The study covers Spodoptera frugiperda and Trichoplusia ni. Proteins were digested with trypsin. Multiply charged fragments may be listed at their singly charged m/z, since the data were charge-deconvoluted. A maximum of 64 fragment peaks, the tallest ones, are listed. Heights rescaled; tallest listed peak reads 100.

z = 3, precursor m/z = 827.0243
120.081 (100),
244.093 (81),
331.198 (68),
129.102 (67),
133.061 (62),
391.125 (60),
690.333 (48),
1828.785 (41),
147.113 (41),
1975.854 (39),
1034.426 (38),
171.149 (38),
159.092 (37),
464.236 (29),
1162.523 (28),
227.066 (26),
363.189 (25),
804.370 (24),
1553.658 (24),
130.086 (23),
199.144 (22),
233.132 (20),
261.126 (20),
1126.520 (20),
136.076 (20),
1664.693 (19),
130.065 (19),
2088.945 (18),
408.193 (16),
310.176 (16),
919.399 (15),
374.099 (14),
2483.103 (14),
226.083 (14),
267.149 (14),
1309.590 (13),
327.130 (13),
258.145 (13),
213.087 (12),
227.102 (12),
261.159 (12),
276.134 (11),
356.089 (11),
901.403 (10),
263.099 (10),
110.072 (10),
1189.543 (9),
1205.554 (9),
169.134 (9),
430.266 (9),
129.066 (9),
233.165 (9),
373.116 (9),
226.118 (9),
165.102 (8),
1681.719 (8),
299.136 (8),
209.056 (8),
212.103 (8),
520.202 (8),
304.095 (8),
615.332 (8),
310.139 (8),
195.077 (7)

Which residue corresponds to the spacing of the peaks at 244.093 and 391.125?
The gap amounts to 147.032; the matching residue is methionine (M) with oxidation at residue mass 147.035.

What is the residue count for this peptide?
20 residues.

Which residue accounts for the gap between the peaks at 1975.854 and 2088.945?
The spacing comes out at 113.091. That corresponds to leucine or isoleucine (L/I), residue mass 113.084.

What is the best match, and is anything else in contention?
DQM[Oxidation]LFFQDEFKDDNPETSEK
Confidence: 99%
Other possibilities: none found

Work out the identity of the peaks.
y1 (147.113), y3 (363.189), y4 (464.236), y6 (690.333), y7 (804.370), y8 (919.399), y9 (1034.426), y10 (1162.523), y11 (1309.590), y13 (1553.658), y14 (1681.719), y15 (1828.785), y16 (1975.854), y17 (2088.945), b2 (244.093), b3 (391.125), y1-H2O (129.102), y1-NH3 (130.086), y2-H2O (258.145), y14-NH3 (1664.693), b2-H2O (226.083), b2-NH3 (227.066), b3-CH4SO (327.130), b3-H2O (373.116), b3-NH3 (374.099), internal-NP (212.103), internal-PE (227.102), internal-M[Oxidation]L-CO (233.132), internal-LF-CO (233.165), internal-M[Oxidation]L (261.126), internal-LF (261.159), internal-FQ (276.134), internal-M[Oxidation]LF (408.193), internal-FQDE (520.202), immonium F (120.081)

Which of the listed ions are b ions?
b2 and b3.